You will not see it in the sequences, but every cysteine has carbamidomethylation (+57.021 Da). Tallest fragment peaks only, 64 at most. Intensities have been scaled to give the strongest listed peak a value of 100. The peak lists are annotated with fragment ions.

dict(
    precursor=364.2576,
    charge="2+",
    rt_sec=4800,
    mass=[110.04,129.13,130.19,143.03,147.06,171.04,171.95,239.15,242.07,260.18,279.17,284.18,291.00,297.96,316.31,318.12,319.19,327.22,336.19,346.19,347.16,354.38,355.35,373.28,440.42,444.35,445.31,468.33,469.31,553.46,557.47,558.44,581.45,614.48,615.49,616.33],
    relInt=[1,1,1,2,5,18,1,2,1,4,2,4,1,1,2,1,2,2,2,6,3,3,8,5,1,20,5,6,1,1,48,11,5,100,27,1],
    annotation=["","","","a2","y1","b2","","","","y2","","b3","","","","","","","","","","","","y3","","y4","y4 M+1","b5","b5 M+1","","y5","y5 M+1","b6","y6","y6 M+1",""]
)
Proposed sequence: IGLALIK
P(correct): 0.99
Alternatives: none in contention
Modified residues: none; Theoretical neutral mass: 726.5004 Da; Explained intensity: 85%; Backbone bonds with an ion: 6 of 6; Protein match: Aminomethyltransferase (gcvT, A0A7V9Z3M7); Position in protein: 325-331; Cleavage: one end was not made by the enzyme; Order not fixed by the main ion series: none

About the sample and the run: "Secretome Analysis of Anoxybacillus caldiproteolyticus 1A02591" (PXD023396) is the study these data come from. The biological source of the sample is Thermaerobacillus caldiproteolyticus. Recorded for this sample: strain: 1A02591; material: culture supernatant (secretome); medium: casein medium (0.3% casein, 0.2% yeast extract, artificial seawater, pH 7.5); time: 12 h growth at 55°C; extract: TCA/acetone precipitated proteins, trypsin digest; genome: JAEILW000000000. The protease used was trypsin. The fragmentation method was CID, and the measurements were made on LTQ Orbitrap Elite. Fragment m/z values are accurate only to about 0.5.